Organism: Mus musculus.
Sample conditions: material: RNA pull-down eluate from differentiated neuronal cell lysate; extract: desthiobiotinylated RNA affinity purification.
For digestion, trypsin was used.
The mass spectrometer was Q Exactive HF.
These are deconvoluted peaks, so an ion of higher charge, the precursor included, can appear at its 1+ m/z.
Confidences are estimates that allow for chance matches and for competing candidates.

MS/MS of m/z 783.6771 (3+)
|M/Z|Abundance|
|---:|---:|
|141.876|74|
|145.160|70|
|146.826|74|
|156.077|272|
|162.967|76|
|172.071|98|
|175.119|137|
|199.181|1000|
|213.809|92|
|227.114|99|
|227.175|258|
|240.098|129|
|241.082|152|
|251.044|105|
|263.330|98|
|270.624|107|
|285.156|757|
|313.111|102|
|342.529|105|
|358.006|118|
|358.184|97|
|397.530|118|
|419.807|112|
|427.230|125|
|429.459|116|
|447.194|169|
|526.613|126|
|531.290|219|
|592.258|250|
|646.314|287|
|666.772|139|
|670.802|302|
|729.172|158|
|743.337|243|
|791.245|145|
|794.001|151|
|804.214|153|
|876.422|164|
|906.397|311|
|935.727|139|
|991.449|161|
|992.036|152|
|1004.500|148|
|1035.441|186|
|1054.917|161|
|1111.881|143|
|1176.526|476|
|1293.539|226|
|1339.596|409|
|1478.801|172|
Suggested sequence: NGLVEGTEQQEEEEMDEQVR
Estimated confidence: 90%
Molecular formula: C93H149N27O42S | Monoisotopic mass: 2348.0074 Da | Precursor mass error: +0.9 ppm | Bond coverage: 7 of 19 | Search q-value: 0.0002 | Protein match: N-alpha-acetyltransferase 30 (Naa30, Q8CES0) | Protein positions: 168-187 | Measured neutral mass: 2348.009 Da | Order not fixed by the main ion series: N1-G2, V4-E12, E14-M15, E17-V19
Peak identities:
- b2, 172.071
- y1, 175.119
- b3, 285.156
- y4, 531.290
- y5, 646.314
- y7, 906.397
- y8, 1035.441